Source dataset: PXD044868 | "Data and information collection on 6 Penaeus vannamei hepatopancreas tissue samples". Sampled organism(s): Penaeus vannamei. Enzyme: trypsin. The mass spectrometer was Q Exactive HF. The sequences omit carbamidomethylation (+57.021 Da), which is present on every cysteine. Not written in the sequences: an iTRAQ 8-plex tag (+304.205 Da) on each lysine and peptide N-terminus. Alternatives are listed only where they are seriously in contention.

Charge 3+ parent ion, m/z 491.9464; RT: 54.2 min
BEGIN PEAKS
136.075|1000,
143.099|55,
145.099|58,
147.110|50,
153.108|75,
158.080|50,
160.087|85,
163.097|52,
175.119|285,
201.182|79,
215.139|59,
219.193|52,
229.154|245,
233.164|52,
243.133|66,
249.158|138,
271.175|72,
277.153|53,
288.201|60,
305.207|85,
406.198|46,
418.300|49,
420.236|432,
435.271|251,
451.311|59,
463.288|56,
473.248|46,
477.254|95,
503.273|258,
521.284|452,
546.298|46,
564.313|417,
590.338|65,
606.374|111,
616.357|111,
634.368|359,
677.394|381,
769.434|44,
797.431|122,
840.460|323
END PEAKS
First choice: DTLYLEFLR
Reliability: secure, 99%
Modifications: only the fixed ones | Monoisotopic mass: 1472.8182 Da | Bonds covered: 8 of 8 | Protein: Beta-galactosidase (C7M84_012111, A0A3R7PF85) | Location: 202-210 | Taxon: Penaeus vannamei | Residues whose order the peaks leave open: none
Ion assignments:
175.119	y1
288.201	y2
435.271	y3
564.313	y4
677.394	y5
840.460	y6
420.236	b1
521.284	b2
634.368	b3
797.431	b4
271.175	y2-NH3
546.298	y4-H2O
503.273	b2-H2O
616.357	b3-H2O
606.374	a3
769.434	a4
215.139	internal-TL
243.133	internal-LE
249.158	internal-LY-CO
277.153	internal-LY
406.198	internal-YLE
136.075	Imm-Y